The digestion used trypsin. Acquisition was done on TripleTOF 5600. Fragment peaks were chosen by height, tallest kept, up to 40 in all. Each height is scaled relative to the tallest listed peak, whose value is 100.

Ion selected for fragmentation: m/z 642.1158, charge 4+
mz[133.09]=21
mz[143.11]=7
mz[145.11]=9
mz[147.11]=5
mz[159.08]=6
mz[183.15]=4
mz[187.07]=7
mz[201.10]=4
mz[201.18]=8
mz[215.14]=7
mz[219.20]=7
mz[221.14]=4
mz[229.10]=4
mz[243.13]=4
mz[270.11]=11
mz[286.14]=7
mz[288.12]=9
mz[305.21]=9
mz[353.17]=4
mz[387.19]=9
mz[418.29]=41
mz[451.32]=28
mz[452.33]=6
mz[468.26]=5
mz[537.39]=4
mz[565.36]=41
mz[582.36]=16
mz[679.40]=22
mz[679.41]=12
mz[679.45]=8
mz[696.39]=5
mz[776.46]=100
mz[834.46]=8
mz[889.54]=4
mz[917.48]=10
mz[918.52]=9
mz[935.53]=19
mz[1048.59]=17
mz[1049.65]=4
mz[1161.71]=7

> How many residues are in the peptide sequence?
The peptide is 18 residues long.

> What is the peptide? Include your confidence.
(+304.21)-IFPGDTILETGEVIPPMK(+304.21) (99%)

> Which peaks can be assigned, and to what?
y(4)	776.46
b(1)	418.29
b(2)	565.36
y(1)	451.32
b(6)	935.53
b(7)	1048.59
y(2)	582.36
y(3)	679.41
int(PGD)	270.11
int(ETG)	288.12
whole tag	305.21
b(5)	834.46
int(TI)	215.14
int(GEV)	286.14
y(5)	889.54
int(PM)	229.10

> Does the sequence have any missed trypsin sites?
No site was missed.

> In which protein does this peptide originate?
NADH dehydrogenase [ubiquinone] 1 beta subcomplex subunit 6 (NDUFB6, O95139), residues 104 to 121.